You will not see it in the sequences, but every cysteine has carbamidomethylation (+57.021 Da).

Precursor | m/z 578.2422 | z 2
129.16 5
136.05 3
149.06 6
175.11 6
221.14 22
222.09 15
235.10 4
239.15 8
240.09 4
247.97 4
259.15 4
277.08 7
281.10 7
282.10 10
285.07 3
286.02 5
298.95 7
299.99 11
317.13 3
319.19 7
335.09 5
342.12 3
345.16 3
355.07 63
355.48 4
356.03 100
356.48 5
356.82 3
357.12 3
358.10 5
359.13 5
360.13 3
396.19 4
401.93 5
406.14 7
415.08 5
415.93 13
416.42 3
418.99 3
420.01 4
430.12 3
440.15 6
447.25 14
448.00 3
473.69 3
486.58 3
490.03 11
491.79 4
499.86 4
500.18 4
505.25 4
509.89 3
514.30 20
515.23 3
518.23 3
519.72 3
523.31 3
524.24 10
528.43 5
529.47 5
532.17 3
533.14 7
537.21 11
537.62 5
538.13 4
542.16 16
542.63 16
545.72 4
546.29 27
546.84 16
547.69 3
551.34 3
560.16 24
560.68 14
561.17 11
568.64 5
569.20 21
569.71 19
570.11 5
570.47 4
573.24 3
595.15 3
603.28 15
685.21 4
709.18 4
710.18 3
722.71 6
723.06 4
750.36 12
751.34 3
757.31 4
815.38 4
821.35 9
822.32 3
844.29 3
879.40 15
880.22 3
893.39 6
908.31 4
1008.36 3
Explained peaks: 175.11 (y1), 259.15 (b2-H2O), 277.08 (b2), 319.19 (y3), 406.14 (b3), 447.25 (y4), 546.29 (y5), 569.20 (parent-H2O(2+)), 603.28 (y6), 709.18 (b6), 750.36 (y7), 751.34 (y7+i), 879.40 (y8), 880.22 (y8+i), 1008.36 (y9)
Rank 1: M[Oxidation]EEM[Oxidation]GVQSGR (confidence 0.99)
Modifications: oxidation on M1 and oxidation on M4
Formula: C43H74N14O19S2
Explained intensity: 18%
Bonds covered: 8 of 9
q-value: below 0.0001
Observed mass: 1154.470 Da
Residues whose order the peaks leave open: S8-G9

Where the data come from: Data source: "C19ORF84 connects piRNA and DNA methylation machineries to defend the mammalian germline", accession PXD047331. Species sampled: Mus musculus. Enzyme: trypsin. Acquisition details: instrument Orbitrap Fusion Lumos, fragmentation HCD. Expect fragment mass errors of up to 0.5 m/z.